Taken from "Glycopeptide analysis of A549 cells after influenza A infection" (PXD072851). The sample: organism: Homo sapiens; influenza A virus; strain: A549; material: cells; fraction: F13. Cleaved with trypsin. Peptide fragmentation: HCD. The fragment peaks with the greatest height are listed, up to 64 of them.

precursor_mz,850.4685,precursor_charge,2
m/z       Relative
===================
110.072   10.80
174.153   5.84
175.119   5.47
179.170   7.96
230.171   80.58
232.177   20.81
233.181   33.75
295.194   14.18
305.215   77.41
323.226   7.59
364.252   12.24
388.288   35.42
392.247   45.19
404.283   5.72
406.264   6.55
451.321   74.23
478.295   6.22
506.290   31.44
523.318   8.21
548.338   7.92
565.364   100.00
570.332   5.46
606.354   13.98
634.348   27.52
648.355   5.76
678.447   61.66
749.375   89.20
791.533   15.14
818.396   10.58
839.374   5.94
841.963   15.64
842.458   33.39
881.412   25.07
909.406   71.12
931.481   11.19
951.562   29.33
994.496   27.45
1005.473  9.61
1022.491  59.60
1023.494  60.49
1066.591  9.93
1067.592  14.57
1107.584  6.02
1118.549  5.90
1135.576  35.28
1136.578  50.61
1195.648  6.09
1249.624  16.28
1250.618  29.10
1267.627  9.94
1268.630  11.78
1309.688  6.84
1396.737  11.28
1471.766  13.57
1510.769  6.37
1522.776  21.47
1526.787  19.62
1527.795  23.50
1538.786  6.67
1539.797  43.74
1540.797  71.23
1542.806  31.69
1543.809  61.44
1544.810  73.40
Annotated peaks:
451.321  y1
565.364  y2
678.447  y3
791.533  y4
951.562  y5
1066.591  y6
392.247  b1
506.290  b2
634.348  b3
749.375  b4
909.406  b5
1022.491  b6
1135.576  b7
1249.624  b8
548.338  y2-NH3
1005.473  b6-NH3
1118.549  b7-NH3
364.252  a1
478.295  a2
606.354  a3
881.412  a5
994.496  a6
1107.584  a7
841.963  p-NH3++
305.215  cleaved tag
1023.494  b6 13C
Putative IDs:
  (tmtpro)-SNQDC(cam)IINK(tmtpro) [99%]
Elemental formula: C59[13C]14H124N16[15N]4O23S | Mass error: +0.3 ppm | Explained intensity: 53% | Bond coverage: 8 of 8 | Species: Homo sapiens | Neutral mass: 1698.922 Da | Residues whose order the peaks leave open: none